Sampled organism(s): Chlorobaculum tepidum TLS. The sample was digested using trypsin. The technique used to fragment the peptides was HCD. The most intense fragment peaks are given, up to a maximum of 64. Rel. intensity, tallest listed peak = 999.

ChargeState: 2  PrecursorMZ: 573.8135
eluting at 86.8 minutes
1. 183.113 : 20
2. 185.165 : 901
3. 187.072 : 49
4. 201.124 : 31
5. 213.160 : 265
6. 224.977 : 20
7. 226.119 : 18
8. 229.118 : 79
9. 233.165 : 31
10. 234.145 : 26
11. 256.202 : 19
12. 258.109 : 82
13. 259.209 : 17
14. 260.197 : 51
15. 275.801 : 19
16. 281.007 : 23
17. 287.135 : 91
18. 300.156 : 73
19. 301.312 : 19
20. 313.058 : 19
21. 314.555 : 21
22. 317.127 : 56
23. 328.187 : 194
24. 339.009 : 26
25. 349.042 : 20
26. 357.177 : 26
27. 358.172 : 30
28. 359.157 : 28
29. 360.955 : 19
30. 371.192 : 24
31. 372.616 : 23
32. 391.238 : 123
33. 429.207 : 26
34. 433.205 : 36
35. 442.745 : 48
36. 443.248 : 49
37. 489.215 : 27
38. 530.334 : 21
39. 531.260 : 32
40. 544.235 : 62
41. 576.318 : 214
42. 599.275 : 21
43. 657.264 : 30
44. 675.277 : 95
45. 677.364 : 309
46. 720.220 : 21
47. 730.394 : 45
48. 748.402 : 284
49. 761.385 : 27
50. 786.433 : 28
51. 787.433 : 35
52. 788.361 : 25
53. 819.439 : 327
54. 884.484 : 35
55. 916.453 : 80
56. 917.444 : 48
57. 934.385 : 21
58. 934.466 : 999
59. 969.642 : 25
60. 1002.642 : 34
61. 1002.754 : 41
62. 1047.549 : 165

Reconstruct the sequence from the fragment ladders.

The precursor is at m/z 573.8135, its charge is 2+, and its neutral mass is 1145.612 Da.

The y-ion series, read from the C-terminus, with a start of 19.018 (water plus a proton):
y2 260.197: +241.179 = a gap that could be K + L/I
y3 391.238: +131.041 = M
y5 576.318: +185.080 = a gap that could be A + N, or G + Q
y6 677.364: +101.046 = T
y7 748.402: +71.038 = A
y8 819.439: +71.037 = A
y9 934.466: +115.027 = D
y10 1047.549: +113.083 = L/I
From: last y ion; to: whole peptide (MH+); difference: 99.07 = V

b ladder, read from the N-terminal end, beginning with a proton (1.007):
b2 213.160: +212.153 = a gap that could be L/I + V
b3 328.187: +115.027 = D

Together the steps give VLDAAT[gap 185.080]M[gap 241.179], with each open stretch written as its mass. Any L could be I.

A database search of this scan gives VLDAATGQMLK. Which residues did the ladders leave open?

- GQ: calculated 185.080, observed 185.080
- LK: calculated 241.179, observed 241.179
Its calculated mass is 1145.611 Da, and the precursor gives 1145.612.

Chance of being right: 99%
Fragment annotation:
  185.165 a2
  187.072 int. DA
  201.124 int. LD-CO
  213.160 b2
  229.118 int. LD
  258.109 int. DAA
  260.197 y2
  287.135 int. TGQ
  300.156 int. LDA
  317.127 int. GQM
  328.187 b3
  358.172 int. ATGQ
  359.157 int. DAAT
  371.192 int. LDAA
  391.238 y3
  576.318 y5
  677.364 y6
  730.394 y7-H2O
  748.402 y7
  819.439 y8
  916.453 y9-H2O
  917.444 y9-NH3
  934.466 y9
  1047.549 y10